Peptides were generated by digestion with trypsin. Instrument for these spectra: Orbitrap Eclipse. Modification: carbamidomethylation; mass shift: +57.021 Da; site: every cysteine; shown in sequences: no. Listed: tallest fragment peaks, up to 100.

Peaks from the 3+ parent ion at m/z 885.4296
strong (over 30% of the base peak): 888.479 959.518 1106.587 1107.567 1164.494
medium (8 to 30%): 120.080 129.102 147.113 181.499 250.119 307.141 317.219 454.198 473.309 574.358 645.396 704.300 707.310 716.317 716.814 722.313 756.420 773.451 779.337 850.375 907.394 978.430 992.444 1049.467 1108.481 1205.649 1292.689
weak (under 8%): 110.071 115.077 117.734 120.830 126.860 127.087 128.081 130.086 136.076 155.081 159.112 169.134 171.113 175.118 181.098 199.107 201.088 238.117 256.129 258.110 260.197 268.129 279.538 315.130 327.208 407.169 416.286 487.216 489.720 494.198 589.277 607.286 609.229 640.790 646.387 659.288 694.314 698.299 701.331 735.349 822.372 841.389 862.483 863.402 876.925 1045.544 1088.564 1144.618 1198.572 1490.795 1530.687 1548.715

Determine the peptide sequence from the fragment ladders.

The precursor, m/z 885.4296 with charge state 3+, has neutral mass 2653.267 Da.

Here is the y series, read from the C-terminus and starting from water plus a proton (19.018):
y1 147.113: +128.095 = K
y2 260.197: +113.084 = L/I
y3 317.219: +57.022 = G
y4 416.286: +99.067 = V
y5 473.309: +57.023 = G
y6 574.358: +101.049 = T
y7 645.396: +71.038 = A
y8 773.451: +128.055 = Q
y9 888.479: +115.028 = D
y10 959.518: +71.039 = A
y11 1106.587: +147.069 = F
y12 1205.649: +99.062 = V
y13 1292.689: +87.040 = S
y15 1490.795: +198.106 = perhaps P + T (order unknown)
Final y -> MH+: 1163.48 = an unread stretch

b ions: N-terminus first, starting mass one proton (1.007):
b(n) 407.169: +406.162 = an unread stretch
b(n) 609.229: +202.060 = perhaps A + M, or D + S (order unknown)
b(n) 722.313: +113.084 = L/I
b(n) 779.337: +57.024 = G
b(n) 850.375: +71.038 = A
b(n) 907.394: +57.019 = G
b(n) 978.430: +71.036 = A
b(n) 1164.494: +186.064 = perhaps W, or A + D, or E + G (order unknown)

That gives [406.162 Da][202.060 Da]LGAGA[186.064 Da][198.106 Da]SVFADQATGVGLK; these steps do not settle the rest. L = Leu or Ile.

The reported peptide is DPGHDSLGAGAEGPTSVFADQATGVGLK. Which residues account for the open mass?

The gap of 406.162 is DPGH, calculated 406.160.
The gap of 202.060 is DS, calculated 202.059.
The gap of 186.064 is EG, calculated 186.064.
The gap of 198.106 is PT, calculated 198.100.
Peptide mass: 2653.262 Da (calculated).

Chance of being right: 99%
Peak annotations: 110.07 is imm(H), 120.08 is imm(F), 127.09 is int(PG-CO), 129.10 is y1-H2O, 130.09 is y1-NH3, 147.11 is y1, 155.08 is int(PG), 159.11 is y3 2+, 171.11 is int(LG), 181.10 is int(PT-H2O), 199.11 is int(PT), 201.09 is int(AE), 238.12 is int(GPT-H2O), 256.13 is int(GPT), 258.11 is int(GAE), 260.20 is y2, 315.13 is int(ADQ), 317.22 is y3, 407.17 is b4, 416.29 is y4, 454.20 is b10 2+, 473.31 is y5, 489.72 is b11 2+, 494.20 is int(PGHDS), 574.36 is y6, 607.29 is int(PGHDSL), 609.23 is b6, 645.40 is y7, 694.31 is a7, 704.30 is b7-H2O, 716.32 is b16-H2O 2+, 716.81 is b16-H2O 2+ 13C, 722.31 is b7, 756.42 is y8-NH3, 773.45 is y8, 779.34 is b8, 822.37 is a9, 850.38 is b9, 888.48 is y9, 907.39 is b10, 959.52 is y10, 978.43 is b11, 1088.56 is y11-H2O, 1106.59 is y11, 1164.49 is b13, 1205.65 is y12, 1292.69 is y13, 1490.80 is y15, 1530.69 is b17-H2O, 1548.72 is b17